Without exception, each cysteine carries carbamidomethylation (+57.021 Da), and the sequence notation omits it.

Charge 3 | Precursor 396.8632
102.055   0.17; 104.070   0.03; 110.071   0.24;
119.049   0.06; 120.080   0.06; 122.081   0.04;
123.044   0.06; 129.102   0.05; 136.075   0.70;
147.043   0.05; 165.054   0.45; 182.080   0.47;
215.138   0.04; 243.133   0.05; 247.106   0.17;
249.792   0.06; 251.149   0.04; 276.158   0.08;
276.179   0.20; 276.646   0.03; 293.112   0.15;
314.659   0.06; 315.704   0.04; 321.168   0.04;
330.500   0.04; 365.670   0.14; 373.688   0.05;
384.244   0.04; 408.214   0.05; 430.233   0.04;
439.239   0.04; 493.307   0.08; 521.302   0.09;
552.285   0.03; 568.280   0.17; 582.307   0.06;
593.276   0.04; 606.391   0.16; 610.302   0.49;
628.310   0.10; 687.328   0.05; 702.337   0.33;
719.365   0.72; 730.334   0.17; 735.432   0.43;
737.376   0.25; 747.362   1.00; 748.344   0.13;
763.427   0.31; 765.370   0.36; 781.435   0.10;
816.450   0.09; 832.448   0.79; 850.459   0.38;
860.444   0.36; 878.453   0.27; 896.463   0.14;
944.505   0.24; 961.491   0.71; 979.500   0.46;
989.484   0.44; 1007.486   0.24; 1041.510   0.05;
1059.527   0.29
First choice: EDARRHLEY
ID confidence: confident, 99%
Not ruled out: -
Modified residues: none; Elemental formula: C50H77N17O17; Calculated monoisotopic mass: 1187.5683 Da; Error: -0.5 ppm; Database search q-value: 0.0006
Explained peaks:
b6-H2O 747.362
imm. Y 136.075
b5-H2O 610.302
y1 182.080
a8 979.500
b8-H2O 989.484
a7 850.459
b6 765.370
b7-H2O 860.444
y8 1059.527
b7 878.453
a6 737.376
y7 944.505
imm. H 110.071
b8 1007.486
a1 102.055
y2-H2O 293.112
b6-NH3 748.344
b5 628.310
internal ARRH 521.302
b5 2+ 314.659
y8-H2O 1041.510
internal LE 243.133
internal ARR 384.244
internal LE-CO 215.138
internal HL 251.149

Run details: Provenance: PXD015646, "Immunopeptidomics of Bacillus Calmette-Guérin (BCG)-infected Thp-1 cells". Experimental condition: organism: Homo sapiens infected with Mycobacterium bovis BCG; strain: THP-1; material: macrophage-like cells (PMA-differentiated); treatment: infection with BCG-GFP; extract: HLA class I-bound peptides (W6/32 immunoprecipitation); fraction: pooled odd HPLC fractions. Measurement was carried out with no protease digestion. MS/MS acquired on Orbitrap Fusion Lumos.